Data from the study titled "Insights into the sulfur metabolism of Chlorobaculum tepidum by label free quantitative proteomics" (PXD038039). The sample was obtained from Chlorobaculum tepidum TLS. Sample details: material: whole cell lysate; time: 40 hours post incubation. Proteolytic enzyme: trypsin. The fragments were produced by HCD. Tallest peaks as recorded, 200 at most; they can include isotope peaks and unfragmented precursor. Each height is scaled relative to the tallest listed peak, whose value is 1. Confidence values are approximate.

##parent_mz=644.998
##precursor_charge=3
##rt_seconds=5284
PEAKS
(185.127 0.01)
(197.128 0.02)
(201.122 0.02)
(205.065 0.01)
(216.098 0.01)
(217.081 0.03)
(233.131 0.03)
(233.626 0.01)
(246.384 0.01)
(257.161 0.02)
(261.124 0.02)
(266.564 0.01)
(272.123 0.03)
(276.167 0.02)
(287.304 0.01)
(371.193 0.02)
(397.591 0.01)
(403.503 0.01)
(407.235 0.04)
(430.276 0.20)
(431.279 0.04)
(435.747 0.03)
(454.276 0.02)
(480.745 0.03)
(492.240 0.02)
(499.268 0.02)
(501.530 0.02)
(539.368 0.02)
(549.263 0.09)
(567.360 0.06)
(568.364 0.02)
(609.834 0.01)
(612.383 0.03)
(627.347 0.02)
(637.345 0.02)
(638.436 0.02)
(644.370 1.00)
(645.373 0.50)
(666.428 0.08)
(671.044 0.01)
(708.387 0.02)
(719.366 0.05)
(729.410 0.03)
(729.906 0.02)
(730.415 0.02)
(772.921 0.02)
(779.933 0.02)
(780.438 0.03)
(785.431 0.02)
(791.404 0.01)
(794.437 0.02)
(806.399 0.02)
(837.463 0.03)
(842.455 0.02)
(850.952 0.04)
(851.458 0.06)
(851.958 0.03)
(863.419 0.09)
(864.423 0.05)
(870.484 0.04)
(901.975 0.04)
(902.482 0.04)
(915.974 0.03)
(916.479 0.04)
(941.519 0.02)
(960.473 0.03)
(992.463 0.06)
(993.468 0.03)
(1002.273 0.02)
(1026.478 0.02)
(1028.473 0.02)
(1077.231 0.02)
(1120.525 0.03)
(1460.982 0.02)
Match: RPTVLVM(ox)GAEGSGLGSETR (0.99)
Elemental formula: C79H137N25O29S
Matched intensity: 22%
From protein: SpoU rRNA methylase family protein (CT1627, Q8KC03)
Protein positions: 202-220
Precursor neutral mass: 1931.972 Da
Residues the ladder does not order: R1-V4, G13-L14, S16-E17, T18-R19
Explained peaks:
276.167 y2
407.235 b7++
435.747 b8++
454.276 b4
492.240 y4
539.368 a5
549.263 y5
567.360 b5
568.364 b5 isotope
638.436 a6
666.428 b6
719.366 y7
806.399 y8
863.419 y9
864.423 y9 isotope
870.484 b8
941.519 b9
992.463 y10
993.468 y10 isotope
1120.525 y12